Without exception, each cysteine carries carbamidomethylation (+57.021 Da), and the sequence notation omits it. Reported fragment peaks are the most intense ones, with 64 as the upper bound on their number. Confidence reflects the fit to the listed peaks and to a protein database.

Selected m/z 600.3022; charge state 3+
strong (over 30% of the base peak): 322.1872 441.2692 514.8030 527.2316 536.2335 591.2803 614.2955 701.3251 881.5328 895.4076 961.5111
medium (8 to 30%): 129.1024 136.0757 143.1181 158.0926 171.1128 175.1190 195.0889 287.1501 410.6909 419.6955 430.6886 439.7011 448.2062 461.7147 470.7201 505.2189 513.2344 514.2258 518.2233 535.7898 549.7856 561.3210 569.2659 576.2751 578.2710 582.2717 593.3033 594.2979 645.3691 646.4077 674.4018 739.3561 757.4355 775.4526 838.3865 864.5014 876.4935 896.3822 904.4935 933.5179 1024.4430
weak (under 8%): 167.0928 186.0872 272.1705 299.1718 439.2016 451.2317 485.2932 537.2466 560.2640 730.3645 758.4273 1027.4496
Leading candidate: FRVTGLTEGHSYEFR
Est. probability: 0.99
Other candidates: n/a
Modifications: none | Elemental formula: C81H119N23O24 | Error: +2.7 ppm | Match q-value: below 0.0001 | Order not fixed by the main ion series: F1-G5
Fragment matches: 136.08 Imm-Y, 143.12 int(GL-CO), 158.09 y_1-NH3, 167.09 int(GH-CO), 171.11 int(GL), 175.12 y_1, 195.09 int(GH), 287.15 b_2-NH3, 322.19 y_2, 410.69 y_6-H2O++, 419.70 y_6++, 439.20 y_7-H2O++, 448.21 y_7++, 451.23 y_3, 549.79 b_10++, 561.32 b_5, 593.30 b_11++, 594.30 prec-H2O+++, 614.30 y_4, 646.41 a_6, 674.40 b_6, 701.33 y_5, 739.36 b_13++, 757.44 b_7-H2O, 758.43 b_7-NH3, 775.45 b_7, 838.39 y_6, 876.49 a_8, 895.41 y_7, 904.49 b_8, 933.52 a_9, 961.51 b_9, 1024.44 y_8

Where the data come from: The sample was taken from Mus musculus. Proteolysis: trypsin. Tandem mass spectra were obtained on Q Exactive HF by means of HCD fragmentation.